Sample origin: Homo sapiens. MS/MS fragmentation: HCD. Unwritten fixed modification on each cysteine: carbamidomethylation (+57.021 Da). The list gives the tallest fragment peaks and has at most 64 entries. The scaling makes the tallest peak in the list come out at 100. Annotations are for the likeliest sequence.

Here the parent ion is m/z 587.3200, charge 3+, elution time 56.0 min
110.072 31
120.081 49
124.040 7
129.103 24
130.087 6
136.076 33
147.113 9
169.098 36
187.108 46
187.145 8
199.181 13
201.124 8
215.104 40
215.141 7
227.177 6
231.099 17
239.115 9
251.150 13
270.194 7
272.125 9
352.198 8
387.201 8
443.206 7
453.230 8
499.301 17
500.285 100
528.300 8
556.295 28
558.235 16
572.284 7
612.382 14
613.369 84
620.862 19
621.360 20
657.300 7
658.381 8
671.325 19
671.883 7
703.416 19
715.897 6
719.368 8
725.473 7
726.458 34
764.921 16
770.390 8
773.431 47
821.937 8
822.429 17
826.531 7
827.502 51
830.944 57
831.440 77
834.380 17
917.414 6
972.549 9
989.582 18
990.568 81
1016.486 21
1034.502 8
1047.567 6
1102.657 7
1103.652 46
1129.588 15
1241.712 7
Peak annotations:
- immonium H, 110.072
- immonium F, 120.081
- immonium Y, 136.076
- a2+, 187.108
- internal TL-CO, 187.145
- internal LI-CO, 199.181
- b2+, 215.104
- internal TL, 215.141
- internal LI, 227.177
- y2+, 231.099
- internal TH, 239.115
- internal HL, 251.150
- internal LR, 270.194
- b3+, 272.125
- internal THL, 352.198
- y3+, 387.201
- internal GFTH, 443.206
- y4+, 500.285
- y5+, 613.369
- y10++, 620.862
- y10++ isotope, 621.360
- b6+, 657.300
- y6+, 726.458
- y13-NH3++, 764.921
- b7+, 770.390
- y13++, 773.431
- y14-H2O++, 821.937
- y14-NH3++, 822.429
- y7+, 827.502
- y14++, 830.944
- y14++ isotope, 831.440
- y8-H2O+, 972.549
- y8+, 990.568
- b9-H2O+, 1016.486
- b9+, 1034.502
- y9+, 1103.652
Match: VDGFTHLYTLILRPD
Match probability: 0.99
Mods: none; Formula: C82H126N20O23; Theoretical neutral mass: 1758.9305 Da; Precursor error: +4.4 ppm; Share of listed intensity explained: 75%; Backbone bonds with an ion: 12 of 14; From protein: Calreticulin-3 (CALR3, Q96L12); Protein positions: 165-179; Protein's organism: Homo sapiens; Measured neutral mass: 1758.938 Da